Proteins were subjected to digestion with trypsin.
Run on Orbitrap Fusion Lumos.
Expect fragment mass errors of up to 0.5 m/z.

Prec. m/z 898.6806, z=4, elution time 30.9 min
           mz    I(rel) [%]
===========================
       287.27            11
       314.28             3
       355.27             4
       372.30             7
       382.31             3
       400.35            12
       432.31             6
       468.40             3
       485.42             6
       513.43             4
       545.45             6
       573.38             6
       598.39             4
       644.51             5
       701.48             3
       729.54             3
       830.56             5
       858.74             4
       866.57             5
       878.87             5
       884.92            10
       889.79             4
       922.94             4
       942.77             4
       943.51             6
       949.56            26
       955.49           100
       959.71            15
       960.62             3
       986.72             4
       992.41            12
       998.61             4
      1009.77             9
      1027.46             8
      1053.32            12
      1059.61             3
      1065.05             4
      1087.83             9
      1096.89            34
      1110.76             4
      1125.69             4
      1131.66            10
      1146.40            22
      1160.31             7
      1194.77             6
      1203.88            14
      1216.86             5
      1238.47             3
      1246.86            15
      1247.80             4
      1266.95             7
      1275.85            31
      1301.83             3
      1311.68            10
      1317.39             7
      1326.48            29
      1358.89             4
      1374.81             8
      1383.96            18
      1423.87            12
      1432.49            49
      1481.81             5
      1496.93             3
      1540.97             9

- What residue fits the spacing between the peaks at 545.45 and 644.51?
  Gap: 99.06 | Match: valine (V) | Residue mass: 99.07

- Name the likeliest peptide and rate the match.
    ISGAAISEPDTGSDVSSVSTRAEKDGDEWVINGNK 99%

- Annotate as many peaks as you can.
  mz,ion
372.30,a5
382.31,b5-H2O
400.35,b5
432.31,y4
485.42,a6
513.43,b6
545.45,y5
644.51,y6
729.54,b8
830.56,y7
949.56,y27-H2O+++ or y27-NH3+++
955.49,y27+++
959.71,y8
960.62,y8 isotope
992.41,y28-H2O+++
1009.77,y18++ or b21++
1053.32,y19++
1087.83,y20-H2O++
1096.89,y20++
1131.66,y10
1146.40,y21++
1194.77,y22-H2O++
1203.88,y22++
1275.85,y24++
1301.83,b14
1326.48,y25++
1374.81,y12
1383.96,y26++
1432.49,y27++
1496.93,y28++

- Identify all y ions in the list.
  y4, y5, y6, y7, y8, y10, y12, y19, y20, y21, y22, y24, y25, y26, y27 and y28.